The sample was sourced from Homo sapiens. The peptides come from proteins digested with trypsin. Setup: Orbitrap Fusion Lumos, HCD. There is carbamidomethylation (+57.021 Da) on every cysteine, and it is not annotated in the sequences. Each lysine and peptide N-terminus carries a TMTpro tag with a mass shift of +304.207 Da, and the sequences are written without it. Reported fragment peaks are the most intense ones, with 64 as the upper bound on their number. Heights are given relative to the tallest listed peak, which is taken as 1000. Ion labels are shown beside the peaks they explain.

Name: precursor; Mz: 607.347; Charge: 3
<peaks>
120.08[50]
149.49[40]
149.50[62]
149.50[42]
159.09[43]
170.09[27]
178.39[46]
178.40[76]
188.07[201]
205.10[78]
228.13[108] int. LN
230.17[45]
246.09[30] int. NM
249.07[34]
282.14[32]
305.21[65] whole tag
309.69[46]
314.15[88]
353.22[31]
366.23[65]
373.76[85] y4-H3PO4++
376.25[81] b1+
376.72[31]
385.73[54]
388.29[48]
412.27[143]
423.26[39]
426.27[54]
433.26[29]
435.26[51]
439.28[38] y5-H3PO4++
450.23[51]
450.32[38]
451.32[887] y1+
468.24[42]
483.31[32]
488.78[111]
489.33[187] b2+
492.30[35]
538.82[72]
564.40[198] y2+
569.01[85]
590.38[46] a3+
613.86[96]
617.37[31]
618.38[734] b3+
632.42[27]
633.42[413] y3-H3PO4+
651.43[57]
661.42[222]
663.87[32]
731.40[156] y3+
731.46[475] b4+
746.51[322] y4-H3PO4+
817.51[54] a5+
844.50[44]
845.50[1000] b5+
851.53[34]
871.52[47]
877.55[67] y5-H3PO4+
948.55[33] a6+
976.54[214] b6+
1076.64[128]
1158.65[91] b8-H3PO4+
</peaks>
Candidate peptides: {"ALELNMLS[+79.9663]LK": "99%"}
Formula: C66[13C]14H141N14[15N]4O24PS | Calculated monoisotopic mass: 1819.0176 Da | Backbone bonds with an ion: 9 of 9 | Source protein: Phosphoserine aminotransferase (PSAT1, Q9Y617) | Protein's organism: Homo sapiens | Measured neutral mass: 1819.019 Da